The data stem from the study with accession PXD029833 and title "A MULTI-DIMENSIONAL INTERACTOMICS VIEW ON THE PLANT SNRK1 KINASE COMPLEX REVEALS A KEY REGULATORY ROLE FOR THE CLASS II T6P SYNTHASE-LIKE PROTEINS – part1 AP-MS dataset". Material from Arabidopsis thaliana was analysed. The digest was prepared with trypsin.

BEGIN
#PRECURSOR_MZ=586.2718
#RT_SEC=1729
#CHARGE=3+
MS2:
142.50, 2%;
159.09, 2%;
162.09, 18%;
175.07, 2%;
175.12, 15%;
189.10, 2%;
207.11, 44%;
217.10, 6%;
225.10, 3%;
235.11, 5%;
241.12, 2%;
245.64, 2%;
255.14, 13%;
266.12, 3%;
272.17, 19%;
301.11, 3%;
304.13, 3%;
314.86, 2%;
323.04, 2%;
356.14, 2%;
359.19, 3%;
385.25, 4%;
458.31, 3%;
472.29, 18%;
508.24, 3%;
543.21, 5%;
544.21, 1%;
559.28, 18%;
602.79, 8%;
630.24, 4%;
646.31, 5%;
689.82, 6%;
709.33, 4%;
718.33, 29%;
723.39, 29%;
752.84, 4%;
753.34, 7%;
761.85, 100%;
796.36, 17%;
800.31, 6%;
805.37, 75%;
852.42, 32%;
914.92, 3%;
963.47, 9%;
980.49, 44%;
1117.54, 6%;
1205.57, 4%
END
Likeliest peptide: FSSGSSSHQEHNSLPR
How sure: 99%
Elemental formula: C72H109N25O27
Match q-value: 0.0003
Measured neutral mass: 1755.794 Da
Interpreted peaks:
* 175.12 = y1
* 272.17 = y2
* 385.25 = y3
* 472.29 = y4
* 723.39 = y6
* 852.42 = y7
* 980.49 = y8
* 1117.54 = y9
* 559.28 = y9++
* 602.79 = y10++
* 646.31 = y11++
* 689.82 = y12++
* 718.33 = y13++
* 761.85 = y14++
* 508.24 = y14+++
* 805.37 = y15++
* 235.11 = b2
* 255.14 = y2-NH3
* 963.47 = y8-NH3
* 709.33 = y13-H2O++
* 752.84 = y14-H2O++
* 753.34 = y14-NH3++
* 796.36 = y15-H2O++
* 217.10 = b2-H2O
* 304.13 = b3-H2O
* 207.11 = a2
* 175.07 = internal SS
* 225.10 = internal SH
* 266.12 = internal HQ